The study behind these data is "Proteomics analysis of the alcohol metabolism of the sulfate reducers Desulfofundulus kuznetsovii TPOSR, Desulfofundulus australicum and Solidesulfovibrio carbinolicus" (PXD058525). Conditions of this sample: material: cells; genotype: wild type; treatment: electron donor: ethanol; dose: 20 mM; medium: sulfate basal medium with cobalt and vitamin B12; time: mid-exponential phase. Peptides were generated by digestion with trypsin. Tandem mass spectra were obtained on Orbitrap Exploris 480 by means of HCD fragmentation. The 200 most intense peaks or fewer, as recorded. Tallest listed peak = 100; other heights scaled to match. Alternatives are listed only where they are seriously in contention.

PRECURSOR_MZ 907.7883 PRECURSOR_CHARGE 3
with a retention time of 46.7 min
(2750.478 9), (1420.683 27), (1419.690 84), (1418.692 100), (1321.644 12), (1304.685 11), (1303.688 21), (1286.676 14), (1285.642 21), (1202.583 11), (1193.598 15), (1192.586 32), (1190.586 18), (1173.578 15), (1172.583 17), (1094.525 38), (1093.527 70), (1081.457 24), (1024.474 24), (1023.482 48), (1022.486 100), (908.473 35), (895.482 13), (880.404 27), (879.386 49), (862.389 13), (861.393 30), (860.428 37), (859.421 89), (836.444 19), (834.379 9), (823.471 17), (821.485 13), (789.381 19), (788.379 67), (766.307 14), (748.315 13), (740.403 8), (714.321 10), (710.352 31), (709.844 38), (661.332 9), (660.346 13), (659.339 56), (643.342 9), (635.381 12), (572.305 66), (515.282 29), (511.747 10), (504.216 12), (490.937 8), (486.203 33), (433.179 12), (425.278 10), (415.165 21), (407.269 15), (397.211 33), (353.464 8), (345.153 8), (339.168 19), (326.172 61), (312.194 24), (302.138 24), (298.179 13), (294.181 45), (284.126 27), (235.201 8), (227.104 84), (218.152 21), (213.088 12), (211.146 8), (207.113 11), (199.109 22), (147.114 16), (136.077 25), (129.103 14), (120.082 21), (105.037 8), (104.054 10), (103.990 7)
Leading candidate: ETAMAFDLPLTLPEVAYAESGPEAAK
Probability: 99%
Calculated monoisotopic mass: 2720.3255 Da; Mass error: +6.5 ppm; Backbone bonds with an ion: 18 of 25; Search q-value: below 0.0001; Protein match: Phenylalanine--tRNA ligase beta subunit (pheT, A0A4V0YR52); Residues: 179-204
Fragment ions:
y1: 147.114
y2: 218.152
y5: 515.282
y6: 572.305
y7: 659.339
y8: 788.379
y9: 859.421
y10: 1022.486
y10++: 511.747
y11: 1093.527
y12: 1192.586
y13: 1321.644
y13++: 661.332
y14: 1418.692
y14++: 709.844
b3: 302.138
b4: 433.179
b5: 504.216
b7: 766.307
b8: 879.386
b11: 1190.586
b12: 1303.688
y1-H2O: 129.103
b2-H2O: 213.088
b3-H2O: 284.126
b4-H2O: 415.165
b5-H2O: 486.203
b7-H2O: 748.315
b8-H2O: 861.393
b11-H2O: 1172.583
b12-H2O: 1285.642
internal PE-CO: 199.109
internal LP: 211.146
internal PE: 227.104
internal PLT-H2O: 294.181
internal PLT: 312.194
internal DLP: 326.172
internal PEVA: 397.211
internal LPLT: 425.278
immonium M: 104.054
immonium F: 120.082
immonium Y: 136.077
y7 M+1: 660.346
y8 M+1: 789.381
y9 M+1: 860.428
b8-H2O M+1: 862.389
y10 M+1: 1023.482
y11 M+1: 1094.525
b11-H2O M+1: 1173.578
y12 M+1: 1193.598
b12 M+1: 1304.685
y14 M+1: 1419.690
y14 M+2: 1420.683